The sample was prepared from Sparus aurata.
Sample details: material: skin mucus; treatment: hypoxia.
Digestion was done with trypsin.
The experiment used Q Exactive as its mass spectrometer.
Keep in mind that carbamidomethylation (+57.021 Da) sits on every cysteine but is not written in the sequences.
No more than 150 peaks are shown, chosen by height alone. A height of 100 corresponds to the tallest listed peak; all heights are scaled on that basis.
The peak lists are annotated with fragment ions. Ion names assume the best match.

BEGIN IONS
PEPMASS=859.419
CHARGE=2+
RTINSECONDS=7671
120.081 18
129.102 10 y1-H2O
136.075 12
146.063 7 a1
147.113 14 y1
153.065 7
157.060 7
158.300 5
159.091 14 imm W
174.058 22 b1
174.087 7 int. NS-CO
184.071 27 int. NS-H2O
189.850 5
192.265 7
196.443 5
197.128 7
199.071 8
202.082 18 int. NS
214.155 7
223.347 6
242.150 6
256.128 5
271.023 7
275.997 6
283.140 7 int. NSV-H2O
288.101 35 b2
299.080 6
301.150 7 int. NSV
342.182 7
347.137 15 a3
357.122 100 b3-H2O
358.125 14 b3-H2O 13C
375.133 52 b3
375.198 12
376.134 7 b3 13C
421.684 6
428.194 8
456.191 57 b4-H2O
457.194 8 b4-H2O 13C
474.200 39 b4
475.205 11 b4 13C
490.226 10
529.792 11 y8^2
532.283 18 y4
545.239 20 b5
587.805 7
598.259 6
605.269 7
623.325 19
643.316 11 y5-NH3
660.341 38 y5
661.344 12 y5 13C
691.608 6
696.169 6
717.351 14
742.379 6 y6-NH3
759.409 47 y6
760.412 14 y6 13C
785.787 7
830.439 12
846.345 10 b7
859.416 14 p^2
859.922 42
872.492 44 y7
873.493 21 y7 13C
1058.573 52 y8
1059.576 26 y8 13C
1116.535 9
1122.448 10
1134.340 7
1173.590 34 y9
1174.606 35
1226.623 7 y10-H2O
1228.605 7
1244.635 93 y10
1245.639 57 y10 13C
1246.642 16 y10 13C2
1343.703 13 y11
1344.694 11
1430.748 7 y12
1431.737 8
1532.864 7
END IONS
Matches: {"(ac)-MNSVADWLVQNRDK": "99%"}
PTMs: acetylation on the N-terminus
Theoretical neutral mass: 1716.8254 Da
Bonds covered: 11 of 13
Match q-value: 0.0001
Protein: Rapunzel 5 (rpz5, A0A671W2N1)
Protein positions: 1-14
Taxon: Sparus aurata
Order not shown by the fragments: N11-D13